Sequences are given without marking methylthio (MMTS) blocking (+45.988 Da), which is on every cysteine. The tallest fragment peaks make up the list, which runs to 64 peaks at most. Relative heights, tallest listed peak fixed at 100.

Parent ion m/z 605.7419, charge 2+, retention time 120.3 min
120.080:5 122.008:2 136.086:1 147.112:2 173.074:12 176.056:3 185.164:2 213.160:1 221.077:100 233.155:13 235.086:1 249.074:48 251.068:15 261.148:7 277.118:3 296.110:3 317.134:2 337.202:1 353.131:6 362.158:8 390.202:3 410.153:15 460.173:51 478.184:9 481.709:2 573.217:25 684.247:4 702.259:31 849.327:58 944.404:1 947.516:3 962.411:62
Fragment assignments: [(120.080, "Imm-F"), (122.008, "a1+"), (147.112, "y1+"), (185.164, "internal VL-CO"), (213.160, "internal VL"), (221.077, "a2+"), (249.074, "b2+"), (277.118, "internal FE"), (296.110, "y2+"), (353.131, "y3+"), (362.158, "b3+"), (390.202, "internal LFE"), (410.153, "y4+"), (481.709, "y8++"), (573.217, "y5+"), (684.247, "y6-H2O+"), (702.259, "y6+"), (849.327, "y7+"), (944.404, "y8-H2O+"), (962.411, "y8+")]
Candidate: CVLFEYGGCK (prob. 99%)
PTMs: only the fixed ones | Elemental formula: C52H79N11O14S4 | Share of listed intensity explained: 76% | Bond coverage: 8 of 9 | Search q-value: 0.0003 | Observed mass: 1209.469 Da | Residues whose order the peaks leave open: C1-V2

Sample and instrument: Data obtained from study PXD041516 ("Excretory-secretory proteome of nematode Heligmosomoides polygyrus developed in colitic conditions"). The origin of the sample is Heligmosomoides polygyrus bakeri. Sample conditions: material: excretory-secretory products; time: L4 stage (6 days post infection). Digestion: trypsin. Note that the instrument was LTQ Orbitrap Elite.